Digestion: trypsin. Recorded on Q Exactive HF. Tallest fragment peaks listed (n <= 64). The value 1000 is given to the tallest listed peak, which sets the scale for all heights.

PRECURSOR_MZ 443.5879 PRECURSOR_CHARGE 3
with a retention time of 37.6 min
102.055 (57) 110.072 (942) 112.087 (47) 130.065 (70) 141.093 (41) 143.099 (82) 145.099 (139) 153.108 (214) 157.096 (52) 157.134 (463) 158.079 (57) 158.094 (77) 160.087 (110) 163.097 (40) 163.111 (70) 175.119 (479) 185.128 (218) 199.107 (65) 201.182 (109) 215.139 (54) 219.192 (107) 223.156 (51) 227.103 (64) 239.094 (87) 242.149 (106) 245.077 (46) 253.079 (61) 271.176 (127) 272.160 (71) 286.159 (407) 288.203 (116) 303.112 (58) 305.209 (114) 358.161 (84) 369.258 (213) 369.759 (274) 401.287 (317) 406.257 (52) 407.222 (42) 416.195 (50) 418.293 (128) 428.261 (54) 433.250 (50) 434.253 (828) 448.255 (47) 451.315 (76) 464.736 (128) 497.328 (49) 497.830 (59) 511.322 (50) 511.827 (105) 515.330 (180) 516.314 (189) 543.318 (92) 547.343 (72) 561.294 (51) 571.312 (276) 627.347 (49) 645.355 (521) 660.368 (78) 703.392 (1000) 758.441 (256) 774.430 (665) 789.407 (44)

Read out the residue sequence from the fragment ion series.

The precursor appears at m/z 443.5879 with charge 3+; its neutral mass is 1327.742 Da.

Take water plus a proton (19.018) as the start and read the y series from the C-terminus:
y1 175.119: +156.101 = R
y2 288.203: +113.084 = L/I
y3 401.287: +113.084 = L/I
y4 516.314: +115.027 = D
y5 645.355: +129.041 = E
y6 758.441: +113.086 = L/I
Final y -> MH+: 570.31 = possibly E + H, after taking off the terminal +304.21

In the b series, reading runs from the N-terminus and begins at a proton (1.007):
b1 434.253: +433.246 = E with the terminal +304.21
b2 571.312: +137.059 = H

Calculated mass 1327.740 Da; matched peptide [+304.2054]-EHIEDLLR. Note that the steps do not separate L from I.

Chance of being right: 99%
Annotated peaks:
Imm-H 110.072
b1+ 434.253
y5+ 645.355
y1+ 175.119
b2++ 286.159
y3+ 401.287
b2+ 571.312
y6+ 758.441
y4+ 516.314
b5++ 464.736
y2-NH3+ 271.176
y2+ 288.203
a2+ 543.318
internal IED 358.161
y1-NH3+ 158.094
Imm-E 102.055
a1+ 406.257
y5-H2O+ 627.347
Imm-R-NH3 112.087
y7++ 448.255
internal ED 245.077
b4++ 407.222